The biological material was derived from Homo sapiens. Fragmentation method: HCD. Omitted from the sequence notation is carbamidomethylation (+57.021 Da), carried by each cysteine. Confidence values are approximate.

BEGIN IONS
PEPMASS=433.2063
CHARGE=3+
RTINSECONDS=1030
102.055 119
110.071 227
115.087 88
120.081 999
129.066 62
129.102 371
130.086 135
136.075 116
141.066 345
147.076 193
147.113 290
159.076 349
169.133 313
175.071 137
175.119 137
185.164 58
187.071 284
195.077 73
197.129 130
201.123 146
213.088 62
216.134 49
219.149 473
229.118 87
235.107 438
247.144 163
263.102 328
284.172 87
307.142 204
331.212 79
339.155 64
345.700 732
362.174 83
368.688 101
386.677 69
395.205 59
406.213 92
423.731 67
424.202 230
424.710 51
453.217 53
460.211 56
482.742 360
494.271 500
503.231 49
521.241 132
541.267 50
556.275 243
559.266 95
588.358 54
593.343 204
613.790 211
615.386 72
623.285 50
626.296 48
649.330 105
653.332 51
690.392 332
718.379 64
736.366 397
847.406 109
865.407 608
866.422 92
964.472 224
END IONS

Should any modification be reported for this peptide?
None.

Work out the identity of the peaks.
147.113 -> y1, 307.142 -> y2, 406.213 -> y3, 521.241 -> y4, 649.330 -> y5, 736.366 -> y6, 368.688 -> y6^2, 865.407 -> y7, 964.472 -> y8, 482.742 -> y8^2, 556.275 -> y9^2, 613.790 -> y10^2, 187.071 -> b2, 129.102 -> y1-18, 130.086 -> y1-17, 503.231 -> y4-18, 847.406 -> y7-18, 424.202 -> y7-18^2, 159.076 -> a2, 201.123 -> int. VE-28, 216.134 -> int. SK, 219.149 -> int. FV-28, 229.118 -> int. VE, 235.107 -> int. DF-28, 247.144 -> int. FV, 263.102 -> int. DF, 102.055 -> imm E, 120.081 -> imm F

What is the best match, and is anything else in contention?
- ADFVESKDVCK	99%